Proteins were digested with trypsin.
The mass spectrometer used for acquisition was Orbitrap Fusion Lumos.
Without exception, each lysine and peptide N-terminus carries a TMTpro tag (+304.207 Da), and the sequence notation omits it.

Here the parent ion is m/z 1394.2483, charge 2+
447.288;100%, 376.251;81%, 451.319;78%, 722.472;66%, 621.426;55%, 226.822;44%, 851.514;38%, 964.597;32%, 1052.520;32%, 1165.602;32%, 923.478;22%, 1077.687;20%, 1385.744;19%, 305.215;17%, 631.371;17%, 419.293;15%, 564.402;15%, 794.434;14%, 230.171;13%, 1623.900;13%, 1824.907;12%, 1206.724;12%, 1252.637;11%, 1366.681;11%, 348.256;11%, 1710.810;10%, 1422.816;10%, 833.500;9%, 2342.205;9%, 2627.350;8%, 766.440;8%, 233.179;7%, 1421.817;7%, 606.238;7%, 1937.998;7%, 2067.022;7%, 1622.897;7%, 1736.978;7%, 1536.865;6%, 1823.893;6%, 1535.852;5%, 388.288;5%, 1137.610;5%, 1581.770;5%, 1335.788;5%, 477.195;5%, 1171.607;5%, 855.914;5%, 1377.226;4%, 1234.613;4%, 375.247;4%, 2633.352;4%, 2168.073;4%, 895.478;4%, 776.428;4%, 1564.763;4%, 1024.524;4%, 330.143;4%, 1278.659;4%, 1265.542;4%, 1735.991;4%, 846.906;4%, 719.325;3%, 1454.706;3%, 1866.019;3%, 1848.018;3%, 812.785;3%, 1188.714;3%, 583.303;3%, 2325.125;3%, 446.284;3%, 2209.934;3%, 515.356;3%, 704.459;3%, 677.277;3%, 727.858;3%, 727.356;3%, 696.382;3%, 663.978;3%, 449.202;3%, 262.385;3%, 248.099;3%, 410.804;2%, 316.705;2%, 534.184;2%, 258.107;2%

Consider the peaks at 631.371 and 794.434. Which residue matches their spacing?
The step is 163.063; tyrosine (Y) has residue mass 163.063 and matches it.

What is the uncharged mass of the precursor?
2786.482 Da [(m/z − 1.00728) × 2].

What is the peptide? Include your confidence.
AAPSYEELSNSQELLETGIK - very high

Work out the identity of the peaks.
{"y1": 451.319, "y2": 564.402, "y3": 621.426, "y4": 722.472, "y5": 851.514, "y6": 964.597, "y7": 1077.687, "y8": 1206.724, "y10": 1421.817, "y11": 1535.852, "y12": 1622.897, "b1": 376.251, "b2": 447.288, "b4": 631.371, "b5": 794.434, "b6": 923.478, "b7": 1052.520, "b8": 1165.602, "b9": 1252.637, "b10": 1366.681, "b12": 1581.770, "b13": 1710.810, "b14": 1823.893, "y4-18": 704.459, "y5-18": 833.500, "y8-18": 1188.714, "b5-18": 776.428, "a1": 348.256, "a2": 419.293, "a5": 766.440, "a6": 895.478, "a7": 1024.524, "a8": 1137.610, "prec-17^2+": 1385.744, "int(QE)": 258.107, "int(NSQ)": 330.143, "int(PSYE)": 477.195, "int(PSYEE)": 606.238, "int(PSYEEL)": 719.325, "tag ion": 305.215, "y10 iso1": 1422.816, "y11 iso1": 1536.865, "y12 iso1": 1623.900, "b14 iso1": 1824.907}

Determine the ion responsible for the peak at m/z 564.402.
m/z 564.402, ion y2, the last 2 residues (IK), charge 1+.

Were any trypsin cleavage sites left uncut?
None present.

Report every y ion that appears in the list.
y1, y2, y3, y4, y5, y6, y7, y8, y10, y11 and y12.